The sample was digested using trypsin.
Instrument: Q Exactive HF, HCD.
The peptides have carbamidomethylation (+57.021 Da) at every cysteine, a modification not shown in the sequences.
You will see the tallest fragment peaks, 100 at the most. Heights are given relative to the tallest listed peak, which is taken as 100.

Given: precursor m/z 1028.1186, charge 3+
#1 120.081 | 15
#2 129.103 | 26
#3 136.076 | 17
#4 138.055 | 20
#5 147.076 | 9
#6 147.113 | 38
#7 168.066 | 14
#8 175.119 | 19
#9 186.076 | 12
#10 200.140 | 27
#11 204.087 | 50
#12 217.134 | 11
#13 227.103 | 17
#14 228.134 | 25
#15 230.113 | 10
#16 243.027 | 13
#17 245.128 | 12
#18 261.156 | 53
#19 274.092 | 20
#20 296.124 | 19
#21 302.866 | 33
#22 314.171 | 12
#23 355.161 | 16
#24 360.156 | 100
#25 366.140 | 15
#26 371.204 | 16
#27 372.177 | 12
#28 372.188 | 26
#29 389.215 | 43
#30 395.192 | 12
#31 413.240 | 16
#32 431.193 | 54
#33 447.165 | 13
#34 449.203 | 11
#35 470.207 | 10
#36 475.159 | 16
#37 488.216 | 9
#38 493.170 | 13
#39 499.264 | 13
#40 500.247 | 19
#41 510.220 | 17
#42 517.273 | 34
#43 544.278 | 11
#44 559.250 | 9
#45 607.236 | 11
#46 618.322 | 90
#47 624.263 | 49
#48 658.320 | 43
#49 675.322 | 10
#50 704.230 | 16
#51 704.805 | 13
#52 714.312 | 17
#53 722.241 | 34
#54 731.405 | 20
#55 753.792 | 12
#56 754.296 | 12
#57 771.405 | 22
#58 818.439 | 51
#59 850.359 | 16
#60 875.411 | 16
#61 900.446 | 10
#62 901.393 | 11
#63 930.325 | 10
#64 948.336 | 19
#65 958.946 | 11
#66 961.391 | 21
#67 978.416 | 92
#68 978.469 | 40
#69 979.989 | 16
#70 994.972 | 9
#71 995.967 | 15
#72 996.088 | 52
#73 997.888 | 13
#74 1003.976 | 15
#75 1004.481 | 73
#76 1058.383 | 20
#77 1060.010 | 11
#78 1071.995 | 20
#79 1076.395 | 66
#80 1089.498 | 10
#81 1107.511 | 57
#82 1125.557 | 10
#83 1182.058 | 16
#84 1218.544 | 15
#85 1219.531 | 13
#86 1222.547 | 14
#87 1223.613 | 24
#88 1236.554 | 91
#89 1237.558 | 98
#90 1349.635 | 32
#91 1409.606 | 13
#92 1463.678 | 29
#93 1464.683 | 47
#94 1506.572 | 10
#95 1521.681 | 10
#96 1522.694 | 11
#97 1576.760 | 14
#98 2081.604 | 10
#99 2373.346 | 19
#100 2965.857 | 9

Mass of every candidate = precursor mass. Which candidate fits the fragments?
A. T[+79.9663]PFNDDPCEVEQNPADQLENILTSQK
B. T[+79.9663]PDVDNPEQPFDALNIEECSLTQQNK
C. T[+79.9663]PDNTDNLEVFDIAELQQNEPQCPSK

B

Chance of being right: 99%
Annotation: 147.113 [y1]; 261.156 [y2]; 389.215 [y3]; 517.273 [y4]; 618.322 [y5]; 731.405 [y6]; 818.439 [y7]; 978.469 [y8]; 1107.511 [y9]; 1236.554 [y10]; 1349.635 [y11]; 675.322 [y11 2+]; 1463.678 [y12]; 1576.760 [y13]; 1003.976 [y17 2+]; 493.170 [b4]; 722.241 [b6]; 948.336 [b8]; 1076.395 [b9]; 1506.572 [b13]; 129.103 [y1-H2O]; 371.204 [y3-H2O]; 372.188 [y3-NH3]; 499.264 [y4-H2O]; 500.247 [y4-NH3]; 1089.498 [y9-H2O]; 1218.544 [y10-H2O]; 1219.531 [y10-NH3]; 994.972 [y17-H2O 2+]; 296.124 [b3-H3PO4]; 395.192 [b4-H3PO4]; 475.159 [b4-H2O]; 510.220 [b5-H3PO4]; 624.263 [b6-H3PO4]; 704.230 [b6-H2O]; 850.359 [b8-H3PO4]; 930.325 [b8-H2O]; 978.416 [b9-H3PO4]; 1058.383 [b9-H2O]; 1222.547 [b11-H3PO4]; 1521.681 [b14-H3PO4]; 200.140 [int. LN-CO]; 217.134 [int. PF-CO]; 227.103 [int. PE]; 228.134 [int. LN]; 230.113 [int. TQ]; 245.128 [int. PF]; 355.161 [int. PEQ]; 360.156 [int. PFD]; 372.177 [int. IEE]; 431.193 [int. PFDA]; 488.216 [int. QPFD]; 544.278 [int. PFDAL]; 658.320 [int. PFDALN]; 714.312 [int. PEQPFD]; 120.081 [imm(F)]; 1237.558 [y10 iso1]; 1464.683 [y12 iso1]; 1522.694 [b14-H3PO4 iso1]